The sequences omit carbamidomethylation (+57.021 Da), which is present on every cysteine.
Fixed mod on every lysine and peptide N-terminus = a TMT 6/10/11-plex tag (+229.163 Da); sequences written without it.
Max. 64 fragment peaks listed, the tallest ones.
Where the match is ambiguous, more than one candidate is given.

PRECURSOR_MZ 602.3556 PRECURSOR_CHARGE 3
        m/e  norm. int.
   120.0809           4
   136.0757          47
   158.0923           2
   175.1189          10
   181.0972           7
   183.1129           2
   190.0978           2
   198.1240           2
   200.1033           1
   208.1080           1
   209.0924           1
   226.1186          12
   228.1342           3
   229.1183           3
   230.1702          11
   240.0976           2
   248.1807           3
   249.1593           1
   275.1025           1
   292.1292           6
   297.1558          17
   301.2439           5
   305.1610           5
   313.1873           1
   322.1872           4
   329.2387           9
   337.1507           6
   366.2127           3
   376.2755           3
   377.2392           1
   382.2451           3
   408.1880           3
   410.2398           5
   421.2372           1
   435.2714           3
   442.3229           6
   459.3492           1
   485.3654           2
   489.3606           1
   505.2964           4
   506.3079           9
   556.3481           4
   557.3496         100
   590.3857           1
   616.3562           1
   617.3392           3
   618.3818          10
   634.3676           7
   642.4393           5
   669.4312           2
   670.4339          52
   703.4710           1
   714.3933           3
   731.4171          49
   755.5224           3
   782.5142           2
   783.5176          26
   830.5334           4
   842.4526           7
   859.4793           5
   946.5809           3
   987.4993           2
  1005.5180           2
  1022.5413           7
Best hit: VLDIIYQPQAIFR 0.99
Elemental formula: C83[13C]4H138N19[15N]O21
Calculated mass: 1804.0450 Da
Bonds covered: 12 of 12
Protein's organism: Homo sapiens
Fragment matches: 175.1189 = y1; 322.1872 = y2; 435.2714 = y3; 506.3079 = y4; 634.3676 = y5; 731.4171 = y6; 366.2127 = y6^2; 859.4793 = y7; 1022.5413 = y8; 329.2387 = b1; 442.3229 = b2; 557.3496 = b3; 670.4339 = b4; 783.5176 = b5; 946.5809 = b6; 158.0923 = y1-NH3; 305.1610 = y2-NH3; 617.3392 = y5-NH3; 714.3933 = y6-NH3; 842.4526 = y7-NH3; 1005.5180 = y8-NH3; 301.2439 = a1; 642.4393 = a4; 755.5224 = a5; 198.1240 = internal QP-CO; 200.1033 = internal QA; 226.1186 = internal QP; 229.1183 = internal LD; 292.1292 = internal YQ; 297.1558 = internal PQA; 313.1873 = internal QAI; 410.2398 = internal PQAI; 120.0809 = immonium F; 136.0757 = immonium Y; 230.1702 = whole tag

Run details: The sample was taken from Homo sapiens. Recorded for this sample: material: lung tissue; clinical group: never-smoker lung adenocarcinoma without EGFR or ALK alteration; extract: tryptic peptides, high-pH reversed-phase fraction, global proteome; fraction: 1. The protein sample was treated with trypsin for digestion. How were the spectra acquired? On Q Exactive, using HCD.